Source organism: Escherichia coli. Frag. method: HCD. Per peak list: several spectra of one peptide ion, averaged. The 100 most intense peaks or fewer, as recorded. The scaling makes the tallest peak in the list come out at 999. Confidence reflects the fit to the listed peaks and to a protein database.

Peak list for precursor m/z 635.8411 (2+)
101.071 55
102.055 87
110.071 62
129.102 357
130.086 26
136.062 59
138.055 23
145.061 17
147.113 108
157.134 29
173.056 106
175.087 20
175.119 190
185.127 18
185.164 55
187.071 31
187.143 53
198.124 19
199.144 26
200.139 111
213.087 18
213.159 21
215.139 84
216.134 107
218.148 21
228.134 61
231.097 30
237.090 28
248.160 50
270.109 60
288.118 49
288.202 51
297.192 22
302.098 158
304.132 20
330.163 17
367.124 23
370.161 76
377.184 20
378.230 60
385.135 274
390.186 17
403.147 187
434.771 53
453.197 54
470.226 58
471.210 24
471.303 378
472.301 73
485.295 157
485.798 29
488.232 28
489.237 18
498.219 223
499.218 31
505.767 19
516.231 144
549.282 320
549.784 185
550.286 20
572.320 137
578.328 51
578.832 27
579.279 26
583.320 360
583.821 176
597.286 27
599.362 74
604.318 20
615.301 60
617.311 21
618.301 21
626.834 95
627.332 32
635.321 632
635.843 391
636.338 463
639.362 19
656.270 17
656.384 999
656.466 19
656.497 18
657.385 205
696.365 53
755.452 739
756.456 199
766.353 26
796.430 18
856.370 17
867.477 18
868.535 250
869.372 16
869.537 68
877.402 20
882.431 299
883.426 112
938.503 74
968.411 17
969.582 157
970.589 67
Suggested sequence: DGETLVGQPAKR
Confidence: 99%
Other possibilities: none
Modifications: none
Formula: C53H91N17O19
Calculated monoisotopic mass: 1269.6677 Da
Cleavages seen: 9 of 11
Organism: Escherichia coli
What each peak is: {"101.071": "imm. Q", "102.055": "imm. E", "145.061": "a2", "173.056": "b2", "175.119": "y1", "185.164": "internal-LV-CO", "187.071": "internal-GE", "187.143": "internal-TL-CO", "200.139": "internal-AK", "213.087": "internal-ET-H2O", "213.159": "internal-LV", "215.139": "internal-TL", "231.097": "internal-ET", "270.109": "internal-GET-H2O", "288.118": "internal-GET", "297.192": "internal-PAK", "302.098": "b3", "378.230": "y7++", "385.135": "b4-H2O", "403.147": "b4", "434.771": "y8++", "471.303": "y4", "472.301": "y4 isotope", "485.295": "y9++", "485.798": "y9++ isotope", "488.232": "a5", "489.237": "a5 isotope", "498.219": "b5-H2O", "499.218": "b5-H2O isotope", "516.231": "b5", "578.328": "y11++", "578.832": "y11++ isotope", "597.286": "b6-H2O", "599.362": "y5", "615.301": "b6", "626.834": "prec-H2O++", "627.332": "prec-H2O++ isotope", "635.843": "prec++", "636.338": "prec++ isotope", "639.362": "y6-NH3", "656.384": "y6", "657.385": "y6 isotope", "755.452": "y7", "756.456": "y7 isotope", "868.535": "y8", "869.537": "y8 isotope", "969.582": "y9", "970.589": "y9 isotope"}